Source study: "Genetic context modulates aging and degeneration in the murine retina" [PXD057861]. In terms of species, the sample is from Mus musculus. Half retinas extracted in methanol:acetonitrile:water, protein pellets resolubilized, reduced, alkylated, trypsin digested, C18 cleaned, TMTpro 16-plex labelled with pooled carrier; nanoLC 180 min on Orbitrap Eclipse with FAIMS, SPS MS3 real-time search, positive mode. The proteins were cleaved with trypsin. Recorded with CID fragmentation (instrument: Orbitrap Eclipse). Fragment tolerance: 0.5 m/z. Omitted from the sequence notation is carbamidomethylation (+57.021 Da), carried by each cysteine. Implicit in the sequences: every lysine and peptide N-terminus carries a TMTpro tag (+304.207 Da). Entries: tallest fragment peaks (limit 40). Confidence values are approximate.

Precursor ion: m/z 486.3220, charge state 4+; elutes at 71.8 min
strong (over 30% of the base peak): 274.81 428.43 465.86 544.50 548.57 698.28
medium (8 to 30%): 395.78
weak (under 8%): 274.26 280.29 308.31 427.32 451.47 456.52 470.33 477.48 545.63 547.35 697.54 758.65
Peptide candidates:
#1 KGPPVPPLPK | almost certain, 99%
Modifications: only the fixed ones
Calculated monoisotopic mass: 1941.2597 Da
Error: -0.4 ppm
Measured neutral mass: 1941.259 Da
Order not fixed by the main ion series: K1-V5, P7-L8
Ion assignments: {"y1": 451.47, "y2": 548.57, "y2^2+": 274.81, "y4": 758.65, "y5^2+": 428.43, "b5^2+": 544.50, "b8^2+": 698.28}